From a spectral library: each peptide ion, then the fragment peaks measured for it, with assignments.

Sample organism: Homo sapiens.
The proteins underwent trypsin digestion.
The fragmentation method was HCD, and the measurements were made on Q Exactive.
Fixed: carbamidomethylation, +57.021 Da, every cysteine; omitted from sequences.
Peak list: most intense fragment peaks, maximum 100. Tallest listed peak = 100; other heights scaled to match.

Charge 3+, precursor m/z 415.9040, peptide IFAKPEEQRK
120.0815 38 immonium F
129.1028 100 y_1-18
130.0866 1 y_1-17
147.1133 7 y_1
155.1184 1
165.7949 1
169.0979 1
175.1191 6
183.1136 3
183.1496 1
191.1187 5 internal FA-28
199.1086 1 internal PE-28
200.1317 1
200.1402 19 internal AK
218.1507 1
219.1131 3 internal FA
224.1199 1
226.1557 3 internal KP
227.1039 3 internal PE
233.1656 18 a_2
239.1517 1
240.1353 2
244.1663 6
252.6313 1
261.1605 3 b_2
303.2143 1 y_2
323.2090 1
330.6831 3
333.1887 3
347.2095 1 internal FAK
348.1674 5
364.9003 2
377.6402 1
377.6606 1
378.2097 2 y_9(3+)
385.1960 1 y_6-17(2+)
385.2569 1
390.2107 6
393.7102 36 y_6(2+)
396.7366 6
427.2423 1
431.2742 7 y_3
433.2168 4
447.2326 9
449.2453 5 y_7-17(2+)
455.2634 4
457.7579 22 y_7(2+)
470.2619 2
484.2660 1 y_8-18(2+)
493.2771 14 y_8(2+)
502.7642 4
504.2551 7
513.2909 1
541.2863 15
549.3048 1
557.8062 1 y_9-18(2+)
560.3168 5 y_4
561.2764 17
565.8078 1
566.8110 39 y_9(2+)
572.3188 1
587.3717 1
603.3121 1
640.3086 3 internal PEEQR
658.3171 13
660.3587 6
674.3413 2
675.3408 4
688.3540 4
689.3589 5 y_5
695.4100 3
700.3029 1
717.3882 1
718.3187 5
745.3770 1
769.3858 4 y_6-17
786.4127 92 y_6
914.5084 3 y_7
How sure: 99%

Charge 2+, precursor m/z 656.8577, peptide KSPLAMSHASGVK
127.0873 7
129.1028 100 y_1-18
130.0869 8 y_1-17
136.0761 2
147.1132 13 y_1
157.0980 3 internal GV
169.0979 1
171.1134 4
175.0906 6 internal AM-28
175.1195 10
183.1499 19 internal PL-28
185.0931 5 internal SP
185.1656 5
187.0722 3
195.1138 1
198.1248 10 b_2-18
199.1086 4 b_2-17
203.0860 1 internal AM
210.0261 47
211.1449 15 internal PL
212.0220 1
212.1400 1
213.1239 1
213.1606 3
216.1350 14 b_2
225.0989 1 internal SH
240.1348 3
244.1672 1
246.1826 3 y_2
260.1438 1
262.1525 5
269.9572 3
282.1822 12 internal PLA
298.1775 3 internal SPL
303.2043 3 y_3
304.1624 5
369.2144 5 internal SPLA
389.1938 4
390.2354 8 y_4
413.2242 4 internal PLAM
444.2250 7 y_9(2+)
460.2240 6
461.1985 2
461.2730 8 y_5
462.2445 1 b_9(2+)
478.9756 2
493.5507 3
500.7689 8 y_10(2+)
507.2614 7
525.2665 1 b_11-18(2+)
525.7662 3
526.2345 1
534.2705 5 b_11(2+)
535.1403 3
540.2909 4 y_11-18(2+)
547.7393 5
549.2941 81 y_11(2+)
556.2507 17
562.2504 5
569.8089 4
570.3109 4
583.8050 6 b_12(2+)
584.1281 3
592.8108 18 y_12(2+)
598.3333 7 y_6
621.7697 5
624.3301 2
647.3124 1
647.8068 3
647.8539 11 p-18(2+)
650.3290 4
682.3091 3
685.3646 19 y_7
691.2927 7
708.3561 3
714.3074 2
728.3633 4
739.8191 6
788.3498 1
795.3867 3
806.3796 1
816.4051 22 y_8
833.3947 8
835.3974 3
854.3547 22
863.4463 2
882.4036 3
887.4430 42 y_9
894.4629 25
923.4815 3 b_9
951.4719 7
965.3931 4
983.3990 23
1000.5264 12 y_10
1038.5084 2
1079.5746 2 y_11-18
1097.5804 40 y_11
1111.4937 10
1166.6050 6 b_12
1184.6127 17 y_12
How sure: 99%

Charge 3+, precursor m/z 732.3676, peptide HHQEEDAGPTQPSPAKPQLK
129.1028 23 y_1-18
130.0868 5 y_1-17
138.0555 2
147.1132 10 y_1
155.0820 2 internal GP
157.0978 6 internal PS-28
169.0978 3 internal PA
171.1136 9 internal PT-28
175.1198 7
181.0978 8 internal PT-18
185.0928 9 internal PS
198.1245 2 internal QP-28
199.1087 4 internal PT
204.0874 2
216.1354 5
226.1195 7 internal QP
228.1351 3
230.1149 2 internal TQ
238.1194 13 internal GPT-18
256.1299 5 internal GPT
258.0998 7
260.1983 6 y_2
275.1260 30 b_2
288.2042 2
297.1930 12 internal PAK
309.1568 10 internal PTQ-18
327.1677 14 internal PTQ
339.2045 5 internal PQL
366.1787 6
378.0010 5
384.1892 5 internal GPTQ
385.1746 6 b_3-18
388.6520 8 b_6(2+)
391.2513 26 y_7(2+)
403.1847 2 b_3
424.1722 6 b_7(2+)
434.7684 5 y_8(2+)
439.7606 2
443.6787 2 b_8-18(2+)
452.6822 19 b_8(2+)
474.2896 5 y_9-18(2+)
481.2793 6 internal PSPAK
483.2937 24 y_9(2+)
485.3099 48 y_4
501.2095 7 b_9(2+)
529.2213 11
532.2263 2 b_4
533.7230 4
538.2316 3
538.3170 3 y_10-18(2+)
538.8115 15 y_10-17(2+)
542.7271 29 b_10-18(2+)
551.2399 11
551.7366 18 b_10(2+)
560.2448 8
565.3475 10
567.7840 9
606.7581 7 b_11-18(2+)
613.4071 7 y_5
615.7616 10 b_11(2+)
634.3716 9
635.3885 5 internal PAKPQL
637.8621 2 y_12-17(2+)
646.3750 5 y_12(2+)
661.2706 8 b_5
674.8849 2 y_13(2+)
675.3362 2
686.6835 4 y_19(3+)
687.3463 3
706.3918 2
710.9040 2
721.0250 6
722.8517 5
723.8438 4
726.6989 7 p-17(3+)
767.2977 6
767.9114 2 y_15(2+)
776.2968 18 b_6
781.4954 43 y_7
819.4748 5
829.3273 2 b_7-18
847.3357 30 b_7
847.9412 2
868.5284 14 y_8
876.3617 2 a_8
886.3453 9 b_8-18
904.3569 59 b_8
947.5676 5 y_9-18
952.4791 5 y_18-17(2+)
960.9844 2 y_18(2+)
965.5802 100 y_9
1030.0168 2
1076.6141 7 y_10-17
1084.4469 12 b_10-18
1102.4591 11 b_10
1134.5557 4
1135.5598 5
1194.6880 3 y_11
1213.5112 2
1230.5140 18 b_11
How sure: 99%

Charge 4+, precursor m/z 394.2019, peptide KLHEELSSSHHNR
129.0666 7
129.1028 25
139.0871 7
141.1028 6
153.1028 5
155.0822 5
167.0822 12
167.6162 11
169.0979 6
171.1135 24
175.1196 34 y_1
185.0928 9
187.1447 18
199.1085 13
203.1040 6
207.6274 27
210.0262 11
213.6148 23 y_3(2+)
215.1398 13
217.1020 6
223.1561 5
225.0989 13
226.1562 5
246.1357 6 b_4-17(2+)
246.1570 5
251.1510 17
252.6197 10
274.1885 7
282.1440 14 y_4(2+)
286.8015 5
287.1489 12
289.1630 22 y_2
296.1369 8
296.6591 13
297.6730 5
299.1086 9
306.6782 7
310.6577 11 b_5-17(2+)
317.1945 19
320.6751 12
325.6602 14 y_5(2+)
328.6503 6
329.6806 75
337.6549 13
344.1480 8 internal SHH-18
346.6602 6
362.1579 15 internal SHH
362.2192 15 b_3-17
369.1762 17 y_6(2+)
370.1678 5
379.1741 15
379.2465 6 b_3
380.1946 6 internal LHE
385.4434 6
385.6944 7
388.1793 14
389.9457 13 p-17(4+)
390.1970 7 p-17(4+) M+1
397.1856 7
397.2200 9
403.6887 9 y_7-18(2+)
408.1884 7
412.6930 59 y_7(2+)
414.2473 100
416.6906 8
420.6926 6
426.2223 54 y_3
429.6978 46
432.8677 6
433.1963 15
438.7028 23
439.5734 9
444.8746 19 y_11(3+)
447.7099 6
469.2354 20 y_8(2+)
474.2220 7
482.5706 8 y_12(3+)
504.2336 17
504.2799 7
509.2378 5 internal LHEE
509.3110 9
515.2961 8
524.7522 11 y_9-18(2+)
525.2830 17
533.7576 6 y_9(2+)
537.2324 5
561.3015 31
563.2791 12 y_4
573.2535 5
573.2913 32
589.2731 5 y_10-18(2+)
591.2673 6
594.3369 29
598.2794 5 y_10(2+)
612.3482 22
620.3065 12 b_5-17
650.3159 10 y_5
658.3543 15
737.3458 6 y_6
824.3760 10 y_7
How sure: 99%